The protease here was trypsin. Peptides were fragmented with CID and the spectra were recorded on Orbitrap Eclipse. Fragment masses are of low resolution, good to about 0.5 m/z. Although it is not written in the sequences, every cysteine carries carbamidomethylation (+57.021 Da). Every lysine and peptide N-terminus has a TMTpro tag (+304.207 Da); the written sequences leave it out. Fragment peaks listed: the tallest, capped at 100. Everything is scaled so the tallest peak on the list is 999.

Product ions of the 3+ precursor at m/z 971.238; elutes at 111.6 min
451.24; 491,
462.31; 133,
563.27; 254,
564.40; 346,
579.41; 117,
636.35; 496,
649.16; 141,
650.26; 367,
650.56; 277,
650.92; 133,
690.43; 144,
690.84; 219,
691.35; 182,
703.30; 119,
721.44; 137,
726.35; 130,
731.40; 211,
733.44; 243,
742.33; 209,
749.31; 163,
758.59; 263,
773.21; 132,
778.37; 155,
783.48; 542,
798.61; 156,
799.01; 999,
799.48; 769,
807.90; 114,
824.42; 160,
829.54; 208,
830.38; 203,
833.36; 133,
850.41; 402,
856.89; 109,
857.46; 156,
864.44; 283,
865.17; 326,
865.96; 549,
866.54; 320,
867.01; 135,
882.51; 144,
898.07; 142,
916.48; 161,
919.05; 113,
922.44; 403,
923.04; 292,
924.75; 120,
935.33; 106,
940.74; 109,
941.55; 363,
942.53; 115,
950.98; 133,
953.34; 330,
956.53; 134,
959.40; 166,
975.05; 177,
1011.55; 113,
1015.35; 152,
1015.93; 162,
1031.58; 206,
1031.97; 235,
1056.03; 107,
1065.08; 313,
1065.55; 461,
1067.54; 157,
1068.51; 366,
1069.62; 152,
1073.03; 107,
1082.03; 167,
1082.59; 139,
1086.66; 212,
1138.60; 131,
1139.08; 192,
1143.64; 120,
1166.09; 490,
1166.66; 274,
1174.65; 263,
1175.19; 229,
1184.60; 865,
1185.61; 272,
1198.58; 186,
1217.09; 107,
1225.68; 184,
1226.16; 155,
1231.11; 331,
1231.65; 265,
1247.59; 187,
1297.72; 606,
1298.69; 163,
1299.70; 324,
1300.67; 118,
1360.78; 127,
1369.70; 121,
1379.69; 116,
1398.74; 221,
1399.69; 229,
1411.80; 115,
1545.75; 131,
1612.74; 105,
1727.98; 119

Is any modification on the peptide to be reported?
No, nothing to report.

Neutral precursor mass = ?
It comes to 2910.692 Da, via (m/z − 1.00728) × 3.

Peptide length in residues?
23 residues long.

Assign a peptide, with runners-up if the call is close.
{"LGAVIASGIGGVTTLLDQYDVLK": "99%"}

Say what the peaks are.
451.24 [y1], 564.40 [y2], 778.37 [y4], 941.55 [y5], 1069.62 [y6], 1184.60 [y7], 1297.72 [y8], 1247.59 [y22(2+)], 758.59 [b5], 829.54 [b6], 916.48 [b7], 1086.66 [b9], 1143.64 [b10], 1299.70 [b12], 650.26 [b12(2+)], 807.90 [b15(2+)], 1727.98 [b16], 864.44 [b16(2+)], 922.44 [b17(2+)], 1067.54 [b19(2+)], 1231.11 [b22(2+)], 1166.66 [y7-18], 799.01 [b15-18(2+)], 1174.65 [b21(2+) or y20-18(2+)], 942.53 [y5 isotope], 1185.61 [y7 isotope], 1298.69 [y8 isotope], 1300.67 [b12 isotope]